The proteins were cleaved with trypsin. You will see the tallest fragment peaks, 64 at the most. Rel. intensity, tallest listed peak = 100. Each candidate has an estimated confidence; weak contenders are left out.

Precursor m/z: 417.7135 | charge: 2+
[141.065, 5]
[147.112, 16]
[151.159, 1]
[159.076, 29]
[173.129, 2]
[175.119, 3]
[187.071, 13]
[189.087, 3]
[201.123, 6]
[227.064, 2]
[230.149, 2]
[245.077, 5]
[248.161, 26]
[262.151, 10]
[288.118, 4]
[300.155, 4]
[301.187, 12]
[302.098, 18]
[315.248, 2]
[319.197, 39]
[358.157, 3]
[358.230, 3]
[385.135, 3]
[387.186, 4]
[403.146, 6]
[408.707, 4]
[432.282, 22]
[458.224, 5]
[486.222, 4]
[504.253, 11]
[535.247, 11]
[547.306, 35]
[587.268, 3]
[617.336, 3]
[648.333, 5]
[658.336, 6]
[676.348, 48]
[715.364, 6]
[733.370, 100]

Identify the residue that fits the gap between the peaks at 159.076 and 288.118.
gap=129.042; residue=glutamate (E); residue mass=129.043

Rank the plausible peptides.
{"TGEDIATK": "99%"}

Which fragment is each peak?
141.065 = b2-H2O, 147.112 = y1, 159.076 = b2, 187.071 = internal GE, 227.064 = internal ED-H2O, 230.149 = y2-H2O, 245.077 = internal ED, 248.161 = y2, 288.118 = b3, 300.155 = internal DIA, 301.187 = y3-H2O, 302.098 = internal GED, 319.197 = y3, 358.157 = internal EDI, 385.135 = b4-H2O, 403.146 = b4, 408.707 = prec-H2O²⁺, 432.282 = y4, 547.306 = y5, 587.268 = b6, 658.336 = y6-H2O, 676.348 = y6, 715.364 = y7-H2O, 733.370 = y7

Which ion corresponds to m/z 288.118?
That peak, m/z 288.118, is b3: the first 3 residues (TGE), charge 1+.

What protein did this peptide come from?
AT-hook motif nuclear-localized protein 13 (AHL13, Q940I0), residues 230 to 237 (other genes whose proteins hold it: 2).

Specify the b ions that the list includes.
b2, b3, b4 and b6.